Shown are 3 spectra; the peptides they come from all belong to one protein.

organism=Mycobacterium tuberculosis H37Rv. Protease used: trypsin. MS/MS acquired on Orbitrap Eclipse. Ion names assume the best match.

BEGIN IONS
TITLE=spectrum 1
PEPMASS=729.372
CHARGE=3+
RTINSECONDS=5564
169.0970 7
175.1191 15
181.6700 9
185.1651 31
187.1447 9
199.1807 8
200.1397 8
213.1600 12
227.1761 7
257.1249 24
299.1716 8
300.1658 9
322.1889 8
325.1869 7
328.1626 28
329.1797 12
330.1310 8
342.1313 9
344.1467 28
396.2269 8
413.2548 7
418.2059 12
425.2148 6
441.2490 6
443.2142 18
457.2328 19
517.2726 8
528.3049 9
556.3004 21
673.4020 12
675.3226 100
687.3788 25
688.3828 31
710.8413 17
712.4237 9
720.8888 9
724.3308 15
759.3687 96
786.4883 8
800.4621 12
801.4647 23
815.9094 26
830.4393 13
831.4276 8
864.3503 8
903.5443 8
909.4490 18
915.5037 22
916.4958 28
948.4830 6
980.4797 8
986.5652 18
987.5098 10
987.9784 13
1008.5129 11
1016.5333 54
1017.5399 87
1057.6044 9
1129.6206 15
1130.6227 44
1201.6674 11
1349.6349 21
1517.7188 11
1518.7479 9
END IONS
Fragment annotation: {"y1": 175.1191, "a2": 185.1651, "b2": 213.1600, "y2": 322.1889, "int(VDD)": 330.1310, "int(PED)": 342.1313, "int(DDL)": 344.1467, "y7-NH3^2": 418.2059, "b4": 443.2142, "int(DDLL)": 457.2328, "a5": 528.3049, "b5": 556.3004, "y12^2": 675.3226, "y13^2": 710.8413, "y6": 724.3308, "y14^2": 759.3687, "y15^2": 815.9094, "y8": 909.4490, "y9": 1008.5129, "y12": 1349.6349, "y14": 1517.7188}
Matches:
1) IVDDLLPAPEDVGKGESEFR (confident, 99%)
Probably co-isolated: AANALTDLGLVAGDR (2+), giving b3 257.1249, b4 328.1626, b5 441.2490, y5 517.2726, y7 687.3788, y8 800.4621, y10 1016.5333, y11 1129.6206

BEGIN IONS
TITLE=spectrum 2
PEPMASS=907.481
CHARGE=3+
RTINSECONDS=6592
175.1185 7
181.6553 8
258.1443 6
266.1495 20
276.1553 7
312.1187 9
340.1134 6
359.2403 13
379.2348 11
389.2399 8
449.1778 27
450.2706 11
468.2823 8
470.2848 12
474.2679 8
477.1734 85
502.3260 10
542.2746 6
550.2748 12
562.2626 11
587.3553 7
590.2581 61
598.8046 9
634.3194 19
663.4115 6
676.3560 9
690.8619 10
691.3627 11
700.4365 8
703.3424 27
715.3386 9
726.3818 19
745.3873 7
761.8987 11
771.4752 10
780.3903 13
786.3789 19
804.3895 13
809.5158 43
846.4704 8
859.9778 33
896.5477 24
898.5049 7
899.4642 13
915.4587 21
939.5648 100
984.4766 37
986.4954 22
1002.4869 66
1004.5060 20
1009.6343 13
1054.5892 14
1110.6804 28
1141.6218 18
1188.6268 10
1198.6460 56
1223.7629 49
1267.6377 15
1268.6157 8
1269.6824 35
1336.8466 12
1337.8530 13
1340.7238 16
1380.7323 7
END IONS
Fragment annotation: {"y1": 175.1185, "int(PPA)": 266.1495, "y3": 359.2403, "int(PPAL)": 379.2348, "int(PPALA)": 450.2706, "y9^2": 470.2848, "y4": 474.2679, "b11^2": 550.2748, "y5": 587.3553, "b12^2": 598.8046, "b13^2": 634.3194, "b14^2": 690.8619, "b14^2+i": 691.3627, "y6": 700.4365, "b7": 715.3386, "b15^2": 726.3818, "b16^2": 761.8987, "y7": 771.4752, "y18^2": 859.9778, "b9": 915.4587, "y9": 939.5648, "b10-H2O": 984.4766, "b10": 1002.4869, "y10": 1054.5892, "y11": 1141.6218, "y12": 1198.6460, "b13": 1267.6377, "y13": 1269.6824, "y14": 1340.7238}
Matches:
1) AADSRVDSLSPPALAAGSDPAALLDALR (confident, 99%)

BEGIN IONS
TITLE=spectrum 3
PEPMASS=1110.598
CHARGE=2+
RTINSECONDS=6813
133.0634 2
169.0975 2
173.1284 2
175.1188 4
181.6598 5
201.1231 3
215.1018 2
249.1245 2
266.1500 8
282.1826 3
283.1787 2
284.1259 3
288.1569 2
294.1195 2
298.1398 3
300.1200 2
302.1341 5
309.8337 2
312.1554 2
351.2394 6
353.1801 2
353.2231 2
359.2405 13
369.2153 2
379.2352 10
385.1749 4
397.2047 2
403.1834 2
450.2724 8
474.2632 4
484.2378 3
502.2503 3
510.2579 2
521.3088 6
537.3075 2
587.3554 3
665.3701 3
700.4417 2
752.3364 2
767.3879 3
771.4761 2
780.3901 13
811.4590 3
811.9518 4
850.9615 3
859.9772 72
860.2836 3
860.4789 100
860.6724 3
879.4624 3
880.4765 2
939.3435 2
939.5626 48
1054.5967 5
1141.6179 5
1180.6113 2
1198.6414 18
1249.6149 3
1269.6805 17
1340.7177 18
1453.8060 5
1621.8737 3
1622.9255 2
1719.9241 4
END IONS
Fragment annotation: {"int(PA)": 169.0975, "int(SL-CO)": 173.1284, "y1": 175.1188, "int(SL)": 201.1231, "b2": 215.1018, "int(PPA)": 266.1500, "int(PAL)": 282.1826, "b3-H2O": 284.1259, "int(SLS)": 288.1569, "int(SDP)": 300.1200, "b3": 302.1341, "int(SPPA)": 353.1801, "y3": 359.2405, "int(PPAL)": 379.2352, "b4-H2O": 397.2047, "int(DSLS)": 403.1834, "int(PPALA)": 450.2724, "y4": 474.2632, "b5-H2O": 484.2378, "b5": 502.2503, "int(PPALAA)": 521.3088, "y5": 587.3554, "y6": 700.4417, "b8": 767.3879, "y7": 771.4761, "y17^2": 811.4590, "y18-H2O^2": 850.9615, "y18^2": 859.9772, "y18^2+i": 860.4789, "b9": 880.4765, "y9": 939.5626, "y10": 1054.5967, "y11": 1141.6179, "y12-H2O": 1180.6113, "y12": 1198.6414, "y13": 1269.6805, "y14": 1340.7177, "y15": 1453.8060, "y17": 1621.8737}
Matches:
1) VDSLSPPALAAGSDPAALLDALR (confident, 99%)

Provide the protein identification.
Phenolphthiocerol/phthiocerol polyketide synthase subunit B (ppsB, P9WQE5).